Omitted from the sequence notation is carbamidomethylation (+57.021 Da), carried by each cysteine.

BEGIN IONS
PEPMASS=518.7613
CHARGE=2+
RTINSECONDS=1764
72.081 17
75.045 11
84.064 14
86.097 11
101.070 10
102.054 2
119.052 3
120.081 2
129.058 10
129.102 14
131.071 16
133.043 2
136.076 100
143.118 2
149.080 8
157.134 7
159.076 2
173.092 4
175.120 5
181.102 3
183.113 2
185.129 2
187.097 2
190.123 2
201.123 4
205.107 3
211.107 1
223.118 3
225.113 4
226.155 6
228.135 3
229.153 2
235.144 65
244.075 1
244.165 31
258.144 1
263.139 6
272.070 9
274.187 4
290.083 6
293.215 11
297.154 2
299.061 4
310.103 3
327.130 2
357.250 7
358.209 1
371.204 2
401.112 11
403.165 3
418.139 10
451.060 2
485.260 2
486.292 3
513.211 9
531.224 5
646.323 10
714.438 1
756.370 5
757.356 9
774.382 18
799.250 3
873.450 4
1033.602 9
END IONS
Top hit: YVQCELPK (firm)
Precursor error: +2.1 ppm; Matched intensity: 66%; Bond coverage: 6 of 7; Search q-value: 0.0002; Protein match: Glutamate decarboxylase (LOC112294445, A0A2K1J524); Neutral mass: 1035.508 Da
Identified fragments:
immonium V 72.081
immonium L/I 86.097
immonium Q 101.070
immonium E 102.054
y1-H2O 129.102
immonium C(cam) 133.043
immonium Y 136.076
y2-H2O 226.155
int. VQ 228.135
a2 235.144
y2 244.165
b2 263.139
int. CE-H2O 272.070
int. CE 290.083
y3 357.250
int. CEL 403.165
int. QCE 418.139
y4 486.292
int. QCEL 531.224
y5 646.323
y6-H2O 756.370
y6-NH3 757.356
y6 774.382
y7 873.450

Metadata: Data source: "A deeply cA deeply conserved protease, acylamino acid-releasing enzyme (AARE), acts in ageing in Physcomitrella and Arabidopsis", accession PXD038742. Sample conditions: organism: Physcomitrella patens. Proteins were cut into peptides with trypsin. Run on Q Exactive.